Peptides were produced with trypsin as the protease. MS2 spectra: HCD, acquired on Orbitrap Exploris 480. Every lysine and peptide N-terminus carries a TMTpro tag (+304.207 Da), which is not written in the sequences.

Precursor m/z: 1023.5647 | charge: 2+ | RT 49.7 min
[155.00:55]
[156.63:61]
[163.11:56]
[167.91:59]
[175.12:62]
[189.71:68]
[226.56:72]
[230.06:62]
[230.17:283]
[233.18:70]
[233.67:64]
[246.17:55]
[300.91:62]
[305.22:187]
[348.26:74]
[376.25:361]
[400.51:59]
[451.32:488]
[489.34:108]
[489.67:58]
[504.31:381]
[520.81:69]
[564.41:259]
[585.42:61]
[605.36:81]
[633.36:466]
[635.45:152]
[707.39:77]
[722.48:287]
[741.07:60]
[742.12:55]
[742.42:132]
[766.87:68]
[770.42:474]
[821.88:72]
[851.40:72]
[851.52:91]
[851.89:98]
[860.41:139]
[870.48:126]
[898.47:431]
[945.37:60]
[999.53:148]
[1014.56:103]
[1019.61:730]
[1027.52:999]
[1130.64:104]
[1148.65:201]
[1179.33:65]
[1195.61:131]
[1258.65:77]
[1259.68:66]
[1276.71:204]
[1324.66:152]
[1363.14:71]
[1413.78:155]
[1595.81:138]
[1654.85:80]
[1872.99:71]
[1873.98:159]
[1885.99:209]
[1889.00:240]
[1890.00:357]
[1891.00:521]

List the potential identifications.
1. AQEHQEPAESALK (99%)

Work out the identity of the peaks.
1027.52 [b(6)]; 1019.61 [y(7)]; 451.32 [y(1)]; 770.42 [b(4)]; 633.36 [b(3)]; 898.47 [b(5)]; 504.31 [b(2)]; 376.25 [b(1)]; 722.48 [y(4)]; 564.41 [y(2)]; 1276.71 [y(9)]; 1148.65 [y(8)]; 305.22 [cleaved tag]; 1413.78 [y(10)]; 635.45 [y(3)]; 1324.66 [b(9)]; 1595.81 [b(12)]; 742.42 [a(4)]; 1195.61 [b(8)]; 870.48 [a(5)]; 1130.64 [y(8)-H2O]; 1014.56 [prec-H2O^2+]; 851.52 [y(5)]; 605.36 [a(3)]; 707.39 [y(10)^2+]; 348.26 [a(1)]; 1259.68 [y(9)-NH3]

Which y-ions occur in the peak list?
y1, y2, y3, y4, y5, y7, y8, y9 and y10.

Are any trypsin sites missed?
Zero missed sites.

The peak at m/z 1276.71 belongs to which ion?
m/z 1276.71 is identified as y(9), representing the last 9 residues (QEPAESALK), charge 1+.